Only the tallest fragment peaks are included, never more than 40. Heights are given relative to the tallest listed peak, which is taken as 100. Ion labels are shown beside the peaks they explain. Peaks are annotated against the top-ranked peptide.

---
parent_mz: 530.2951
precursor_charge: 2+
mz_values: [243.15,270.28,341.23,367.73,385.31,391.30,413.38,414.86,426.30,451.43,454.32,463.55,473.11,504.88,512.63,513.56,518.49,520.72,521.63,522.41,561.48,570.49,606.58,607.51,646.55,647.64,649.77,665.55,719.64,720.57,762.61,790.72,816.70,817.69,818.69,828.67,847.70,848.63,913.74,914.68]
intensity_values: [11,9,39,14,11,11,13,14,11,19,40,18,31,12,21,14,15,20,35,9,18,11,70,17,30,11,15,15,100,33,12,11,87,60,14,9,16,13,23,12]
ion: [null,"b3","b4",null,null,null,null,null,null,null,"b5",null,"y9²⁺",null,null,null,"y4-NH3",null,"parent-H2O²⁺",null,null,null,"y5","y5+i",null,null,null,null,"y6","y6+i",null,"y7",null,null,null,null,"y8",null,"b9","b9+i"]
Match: DPGAIAQFLK (99%)
Chemical formula: C49H78N12O14 | Calculated monoisotopic mass: 1058.5760 Da | Bond coverage: 6 of 9 | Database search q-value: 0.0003 | Neutral mass: 1058.576 Da

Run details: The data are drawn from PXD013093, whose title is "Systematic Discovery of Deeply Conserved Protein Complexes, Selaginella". Sample origin: Selaginella moellendorffii. Co-fractionation mass spectrometry of a native protein extract from the spike moss Selaginella moellendorffii to discover conserved protein complexes. One extract from green tissue was separated by size exclusion chromatography and by a triple-column ion exchange series, and each fraction was analysed by LC-MS/MS. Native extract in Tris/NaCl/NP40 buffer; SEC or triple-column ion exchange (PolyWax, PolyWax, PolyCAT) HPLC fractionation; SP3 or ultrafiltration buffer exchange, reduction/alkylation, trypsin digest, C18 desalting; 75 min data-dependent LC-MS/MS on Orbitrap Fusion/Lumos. The sample: run type: fraction series; material: green tissue; extract: native protein extract, size exclusion chromatography; fraction: SEC fraction 06. Enzyme used for proteolysis: trypsin. Instrument | Orbitrap Fusion Lumos. The fragment scans are low resolution (about ±0.5 m/z).